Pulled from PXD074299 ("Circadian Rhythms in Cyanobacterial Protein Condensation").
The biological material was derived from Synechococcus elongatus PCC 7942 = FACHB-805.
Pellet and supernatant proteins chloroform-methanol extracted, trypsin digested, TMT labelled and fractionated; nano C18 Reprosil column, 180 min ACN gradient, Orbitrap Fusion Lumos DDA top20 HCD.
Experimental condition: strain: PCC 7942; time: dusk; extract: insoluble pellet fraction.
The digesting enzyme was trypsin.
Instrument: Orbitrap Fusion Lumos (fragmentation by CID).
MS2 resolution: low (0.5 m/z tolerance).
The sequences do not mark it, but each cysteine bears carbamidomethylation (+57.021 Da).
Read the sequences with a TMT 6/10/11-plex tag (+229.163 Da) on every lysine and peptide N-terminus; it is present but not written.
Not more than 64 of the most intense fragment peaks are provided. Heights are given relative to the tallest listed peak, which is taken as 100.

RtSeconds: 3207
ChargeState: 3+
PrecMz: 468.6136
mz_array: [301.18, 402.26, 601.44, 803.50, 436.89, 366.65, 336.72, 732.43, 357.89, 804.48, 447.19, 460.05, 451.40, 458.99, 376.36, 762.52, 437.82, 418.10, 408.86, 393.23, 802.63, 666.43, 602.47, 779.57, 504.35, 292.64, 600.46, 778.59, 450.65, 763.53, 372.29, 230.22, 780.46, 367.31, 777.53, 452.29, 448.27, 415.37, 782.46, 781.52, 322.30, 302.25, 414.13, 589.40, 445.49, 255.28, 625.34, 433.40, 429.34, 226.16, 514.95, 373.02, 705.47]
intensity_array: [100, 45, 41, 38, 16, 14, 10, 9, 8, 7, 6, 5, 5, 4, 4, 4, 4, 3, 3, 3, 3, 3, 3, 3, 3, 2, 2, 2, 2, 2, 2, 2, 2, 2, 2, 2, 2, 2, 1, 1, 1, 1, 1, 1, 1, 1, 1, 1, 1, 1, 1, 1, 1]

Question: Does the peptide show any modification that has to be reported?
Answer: Negative.

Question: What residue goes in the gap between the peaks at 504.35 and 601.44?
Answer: The spacing of 97.09 matches proline (P), whose residue mass is 97.05.

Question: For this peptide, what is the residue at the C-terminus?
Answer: Lysine (K)

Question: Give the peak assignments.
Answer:
m/z 376.36: y1
m/z 504.35: y2
m/z 601.44: y3
m/z 301.18: y3²⁺
m/z 336.72: y4²⁺
m/z 372.29: y5²⁺
m/z 732.43: b5
m/z 366.65: b5²⁺
m/z 803.50: b6
m/z 402.26: b6²⁺
m/z 357.89: b5-H2O²⁺
m/z 393.23: b6-H2O²⁺
m/z 602.47: y3 isotope
m/z 804.48: b6 isotope

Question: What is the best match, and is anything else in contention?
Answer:
- TQTTAAPQK, probability 99%

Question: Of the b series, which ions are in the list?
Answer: b5 and b6.

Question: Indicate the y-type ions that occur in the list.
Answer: y1, y2, y3, y4 and y5.